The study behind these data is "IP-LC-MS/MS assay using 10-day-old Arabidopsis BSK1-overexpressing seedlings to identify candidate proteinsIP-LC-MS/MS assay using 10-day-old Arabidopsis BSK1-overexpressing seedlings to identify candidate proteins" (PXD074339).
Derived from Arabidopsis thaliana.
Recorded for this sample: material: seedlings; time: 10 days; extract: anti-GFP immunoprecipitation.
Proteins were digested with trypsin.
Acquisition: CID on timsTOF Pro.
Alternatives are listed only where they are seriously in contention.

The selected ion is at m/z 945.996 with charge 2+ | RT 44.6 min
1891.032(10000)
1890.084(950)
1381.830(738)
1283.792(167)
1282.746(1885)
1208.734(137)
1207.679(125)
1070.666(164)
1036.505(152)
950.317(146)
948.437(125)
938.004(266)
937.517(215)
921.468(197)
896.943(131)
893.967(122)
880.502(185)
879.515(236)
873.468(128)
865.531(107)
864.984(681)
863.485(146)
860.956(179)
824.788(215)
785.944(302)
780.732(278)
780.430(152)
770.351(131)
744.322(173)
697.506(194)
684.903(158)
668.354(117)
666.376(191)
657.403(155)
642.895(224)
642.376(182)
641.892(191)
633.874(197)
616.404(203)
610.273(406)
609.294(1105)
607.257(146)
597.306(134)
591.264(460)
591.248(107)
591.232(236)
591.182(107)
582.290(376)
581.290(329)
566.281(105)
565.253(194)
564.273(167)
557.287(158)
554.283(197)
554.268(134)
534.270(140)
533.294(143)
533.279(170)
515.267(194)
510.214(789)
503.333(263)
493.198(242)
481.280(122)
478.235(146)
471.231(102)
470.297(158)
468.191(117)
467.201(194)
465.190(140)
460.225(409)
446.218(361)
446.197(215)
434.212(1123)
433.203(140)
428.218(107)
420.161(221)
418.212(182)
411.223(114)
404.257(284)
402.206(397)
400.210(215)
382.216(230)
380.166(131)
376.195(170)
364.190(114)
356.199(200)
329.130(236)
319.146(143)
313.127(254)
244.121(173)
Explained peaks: 404.26: y3+ +KEK, 503.33: y4+ +V, 616.40: y5+ +I, 1070.67: y9+, 1282.75: y11+ +PD, 1381.83: y12+ +V, 510.21: b5+, 591.26: b6-H2O+, 937.52: precursor-NH3++
Leading candidate: YTGGMVPDVNQIIVKEK - very likely
Modified residues: none | Chemical formula: C84H139N21O26S | Calculated monoisotopic mass: 1889.9921 Da | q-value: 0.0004 | Observed mass: 1889.977 Da